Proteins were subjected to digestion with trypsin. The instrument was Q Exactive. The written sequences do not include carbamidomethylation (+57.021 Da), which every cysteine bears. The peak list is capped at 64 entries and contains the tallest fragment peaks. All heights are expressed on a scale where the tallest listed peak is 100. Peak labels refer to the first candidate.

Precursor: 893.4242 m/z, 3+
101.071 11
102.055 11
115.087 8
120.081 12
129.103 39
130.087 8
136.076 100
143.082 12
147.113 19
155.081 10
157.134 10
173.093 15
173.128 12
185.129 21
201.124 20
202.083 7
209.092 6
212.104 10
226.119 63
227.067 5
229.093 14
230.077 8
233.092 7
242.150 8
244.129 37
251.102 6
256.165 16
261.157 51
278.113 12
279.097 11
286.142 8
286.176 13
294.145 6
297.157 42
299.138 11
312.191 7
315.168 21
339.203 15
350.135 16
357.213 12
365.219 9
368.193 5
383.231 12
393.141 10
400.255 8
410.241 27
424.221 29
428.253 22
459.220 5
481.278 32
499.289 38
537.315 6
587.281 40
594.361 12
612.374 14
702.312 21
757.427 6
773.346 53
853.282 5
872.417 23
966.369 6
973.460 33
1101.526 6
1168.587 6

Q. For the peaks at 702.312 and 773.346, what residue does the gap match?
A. The observed gap, 71.034, agrees with the residue mass of alanine (A), 71.037.

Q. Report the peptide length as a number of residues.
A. Length: 24 residues.

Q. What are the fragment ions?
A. 147.113 y1 +K; 261.157 y2 +N; 424.221 y3 +Y; 587.281 y4 +Y; 294.145 y4²⁺; 702.312 y5 +D; 773.346 y6 +A; 872.417 y7 +V; 973.460 y8 +T; 1101.526 y9 +Q; 143.082 b2 +AA; 244.129 b3 +T; 315.168 b4 +A; 428.253 b5 +L; 499.289 b6 +A; 612.374 b7 +L; 129.103 y1-H2O; 130.087 y1-NH3; 226.119 b3-H2O; 297.157 b4-H2O; 410.241 b5-H2O; 481.278 b6-H2O; 594.361 b7-H2O; 757.427 b8-H2O; 115.087 a2; 400.255 a5; 155.081 internal AT-H2O; 157.134 internal AL-CO; 173.093 internal AT; 173.128 internal TV-CO; 185.129 internal AL; 201.124 internal TV; 202.083 internal ND-CO; 230.077 internal ND; 242.150 internal LQ; 251.102 internal DY-CO; 256.165 internal ALA; 278.113 internal YN; 279.097 internal DY; 286.142 internal VAD; 286.176 internal TAL; 350.135 internal ADY; 357.213 internal ATAL; 393.141 internal YND; 101.071 imm Q; 102.055 imm E; 136.076 imm Y

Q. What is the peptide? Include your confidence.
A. AATALALYNDSEEDLQTVADYYNK (confident)

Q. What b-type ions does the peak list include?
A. b2, b3, b4, b5, b6 and b7.

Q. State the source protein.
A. Uncharacterized protein (FUT82_01145, A0AAE6M8I4, Treponema phagedenis), residues 44 to 67 (shared; other genes: 1).

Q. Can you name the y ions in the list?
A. y1, y2, y3, y4, y5, y6, y7, y8 and y9.